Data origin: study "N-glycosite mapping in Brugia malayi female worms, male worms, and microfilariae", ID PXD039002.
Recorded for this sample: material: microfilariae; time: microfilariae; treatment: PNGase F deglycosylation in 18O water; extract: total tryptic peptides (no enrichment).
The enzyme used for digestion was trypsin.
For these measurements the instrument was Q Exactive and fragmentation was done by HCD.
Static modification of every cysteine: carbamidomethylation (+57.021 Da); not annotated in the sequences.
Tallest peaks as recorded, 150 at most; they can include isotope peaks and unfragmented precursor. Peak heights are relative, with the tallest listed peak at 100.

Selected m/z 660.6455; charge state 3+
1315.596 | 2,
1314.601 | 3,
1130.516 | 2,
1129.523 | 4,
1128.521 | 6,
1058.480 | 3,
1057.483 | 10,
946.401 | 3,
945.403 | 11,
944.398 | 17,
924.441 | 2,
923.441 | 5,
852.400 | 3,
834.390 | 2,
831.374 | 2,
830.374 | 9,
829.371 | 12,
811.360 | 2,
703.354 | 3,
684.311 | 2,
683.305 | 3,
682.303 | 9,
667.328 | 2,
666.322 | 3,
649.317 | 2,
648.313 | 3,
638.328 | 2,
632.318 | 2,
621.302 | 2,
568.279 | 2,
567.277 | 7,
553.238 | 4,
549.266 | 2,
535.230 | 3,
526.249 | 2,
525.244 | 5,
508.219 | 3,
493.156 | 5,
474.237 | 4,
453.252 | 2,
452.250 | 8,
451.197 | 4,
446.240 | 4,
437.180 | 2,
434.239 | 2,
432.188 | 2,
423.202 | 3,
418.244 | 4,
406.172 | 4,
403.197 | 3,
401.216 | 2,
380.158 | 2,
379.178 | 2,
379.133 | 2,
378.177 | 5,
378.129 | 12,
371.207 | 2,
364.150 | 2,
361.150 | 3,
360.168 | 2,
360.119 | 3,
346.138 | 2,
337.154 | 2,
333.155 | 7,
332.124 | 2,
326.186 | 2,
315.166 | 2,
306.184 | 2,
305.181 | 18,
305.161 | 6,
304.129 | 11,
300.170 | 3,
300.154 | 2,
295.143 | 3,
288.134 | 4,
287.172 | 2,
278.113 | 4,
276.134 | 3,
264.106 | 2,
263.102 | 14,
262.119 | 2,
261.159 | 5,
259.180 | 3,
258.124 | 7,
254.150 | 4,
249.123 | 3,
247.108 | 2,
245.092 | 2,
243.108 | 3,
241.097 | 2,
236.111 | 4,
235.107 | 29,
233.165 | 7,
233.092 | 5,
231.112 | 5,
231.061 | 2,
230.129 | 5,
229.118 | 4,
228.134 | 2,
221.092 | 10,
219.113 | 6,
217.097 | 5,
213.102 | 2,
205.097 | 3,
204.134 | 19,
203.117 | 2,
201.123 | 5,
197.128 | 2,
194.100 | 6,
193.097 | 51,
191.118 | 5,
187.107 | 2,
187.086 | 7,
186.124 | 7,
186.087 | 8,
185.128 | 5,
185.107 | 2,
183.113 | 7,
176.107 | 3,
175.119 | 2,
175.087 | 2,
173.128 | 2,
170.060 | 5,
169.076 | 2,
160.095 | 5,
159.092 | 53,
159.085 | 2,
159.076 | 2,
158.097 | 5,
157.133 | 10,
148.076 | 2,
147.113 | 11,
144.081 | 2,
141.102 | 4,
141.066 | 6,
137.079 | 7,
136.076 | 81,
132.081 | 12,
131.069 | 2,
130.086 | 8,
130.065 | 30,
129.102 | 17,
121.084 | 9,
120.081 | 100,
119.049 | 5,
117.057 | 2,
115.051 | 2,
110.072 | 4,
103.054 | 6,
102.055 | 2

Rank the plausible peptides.
1. GYGGAFIWALDFDDFTGK: 99%

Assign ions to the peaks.
m/z 115.05: int GG
m/z 120.08: immonium F
m/z 121.08: immonium F isotope
m/z 129.10: y1-H2O+
m/z 130.09: y1-NH3+
m/z 136.08: immonium Y
m/z 137.08: immonium Y isotope
m/z 141.07: int TG-H2O
m/z 147.11: y1+
m/z 157.13: int AL-CO
m/z 159.08: int TG
m/z 159.09: immonium W
m/z 160.10: immonium W isotope
m/z 185.13: int AL
m/z 186.09: int GGA
m/z 186.12: y2-H2O+
m/z 187.11: y2-NH3+
m/z 191.12: int AF-CO
m/z 193.10: a2+
m/z 194.10: a2+ isotope
m/z 201.12: int LD-CO
m/z 204.13: y2+
m/z 219.11: int AF
m/z 221.09: b2+
m/z 229.12: int LD
m/z 230.13: int WA-CO
m/z 231.06: int DD
m/z 231.11: int FT-H2O
m/z 233.17: int FI-CO
m/z 235.11: int DF-CO
m/z 236.11: int DF-CO isotope
m/z 249.12: int FT
m/z 258.12: int WA
m/z 261.16: int FI
m/z 263.10: int DF
m/z 264.11: int DF isotope
m/z 276.13: int GAF
m/z 278.11: b3+
m/z 287.17: y3-H2O+
m/z 300.15: int ALD
m/z 300.17: int IW
m/z 305.18: y3+
m/z 306.18: y3+ isotope
m/z 333.16: int GGAF
m/z 346.14: int DFT-H2O
m/z 364.15: int DFT
m/z 371.21: int IWA
m/z 378.13: int DFD
m/z 378.18: a5+
m/z 379.13: int DFD isotope
m/z 379.18: a5+ isotope
m/z 406.17: b5+
m/z 434.24: y4-H2O+
m/z 452.25: y4+
m/z 453.25: y4+ isotope
m/z 493.16: int DFDD
m/z 525.24: a6+
m/z 526.25: a6+ isotope
m/z 535.23: b6-H2O+
m/z 549.27: y5-H2O+
m/z 553.24: b6+
m/z 567.28: y5+
m/z 568.28: y5+ isotope
m/z 638.33: a7+
m/z 648.31: b7-H2O+
m/z 649.32: b7-H2O+ isotope
m/z 666.32: b7+
m/z 667.33: b7+ isotope
m/z 682.30: y6+
m/z 683.31: y6+ isotope
m/z 684.31: y6+ 2nd isotope
m/z 811.36: y7-H2O+
m/z 829.37: y7+
m/z 830.37: y7+ isotope
m/z 831.37: y7+ 2nd isotope
m/z 834.39: b8-H2O+
m/z 852.40: b8+
m/z 923.44: b9+
m/z 924.44: b9+ isotope
m/z 944.40: y8+
m/z 945.40: y8+ isotope
m/z 946.40: y8+ 2nd isotope
m/z 1057.48: y9+
m/z 1058.48: y9+ isotope
m/z 1128.52: y10+
m/z 1129.52: y10+ isotope
m/z 1314.60: y11+
m/z 1315.60: y11+ isotope

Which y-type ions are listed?
y1, y2, y3, y4, y5, y6, y7, y8, y9, y10 and y11.